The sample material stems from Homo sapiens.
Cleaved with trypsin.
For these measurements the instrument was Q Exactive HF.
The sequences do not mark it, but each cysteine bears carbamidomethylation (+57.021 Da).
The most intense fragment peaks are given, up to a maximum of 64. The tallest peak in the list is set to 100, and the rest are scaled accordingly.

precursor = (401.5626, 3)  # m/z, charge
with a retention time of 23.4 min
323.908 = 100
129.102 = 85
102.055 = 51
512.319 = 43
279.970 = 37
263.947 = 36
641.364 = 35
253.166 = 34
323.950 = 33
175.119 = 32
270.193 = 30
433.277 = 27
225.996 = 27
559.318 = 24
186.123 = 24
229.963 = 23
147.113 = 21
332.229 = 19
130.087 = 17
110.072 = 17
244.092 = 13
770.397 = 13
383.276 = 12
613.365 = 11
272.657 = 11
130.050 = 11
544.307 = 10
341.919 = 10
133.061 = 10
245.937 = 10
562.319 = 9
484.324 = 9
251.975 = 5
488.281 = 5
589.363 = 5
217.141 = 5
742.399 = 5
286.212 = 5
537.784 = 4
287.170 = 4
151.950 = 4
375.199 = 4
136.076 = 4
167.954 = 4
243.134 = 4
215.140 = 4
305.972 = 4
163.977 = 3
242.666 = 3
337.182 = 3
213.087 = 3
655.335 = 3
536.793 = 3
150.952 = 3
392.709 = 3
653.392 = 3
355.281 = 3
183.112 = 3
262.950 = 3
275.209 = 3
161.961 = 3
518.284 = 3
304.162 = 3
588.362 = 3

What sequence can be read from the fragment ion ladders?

The neutral mass of the precursor (m/z 401.5626, 3+) is 1201.666 Da.

y series, reading in from the C-terminus, initial value water plus a proton (19.018):
y1 147.113: +128.095 = K
y2 275.209: +128.096 = K
y3 332.229: +57.020 = G
y4 433.277: +101.048 = T
y5 562.319: +129.042 = E
Delta (MH+ - last y): 640.35 = unidentified residues

With a proton (1.007) as the starting point, the b ladder from the N-terminus reads:
b2 270.193: +269.186 = perhaps L/I + R (order unknown)
b3 383.276: +113.083 = L/I
b4 512.319: +129.043 = E
b5 641.364: +129.045 = E
b6 770.397: +129.033 = E

The steps fix [269.186 Da]LEEETGKK, where a mass stands for residues that they leave open. Leu and Ile weigh the same, so both are written L.

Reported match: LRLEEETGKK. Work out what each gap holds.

Gap 269.186 -> LR (269.185)
Whole peptide: calculated 1201.667 Da, measured 1201.666.

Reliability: firm
Peak annotations: y1 147.113; y2 275.209; y3 332.229; y4 433.277; y4^2 217.141; y5 562.319; b2 270.193; b3 383.276; b4 512.319; b5 641.364; b6 770.397; y1-H2O 129.102; y1-NH3 130.087; y5-H2O 544.307; y5-H2O^2 272.657; y6-H2O^2 337.182; y9-NH3^2 536.793; b2-NH3 253.166; a3 355.281; a4 484.324; a5 613.365; internal-TGK 287.170; immonium E 102.055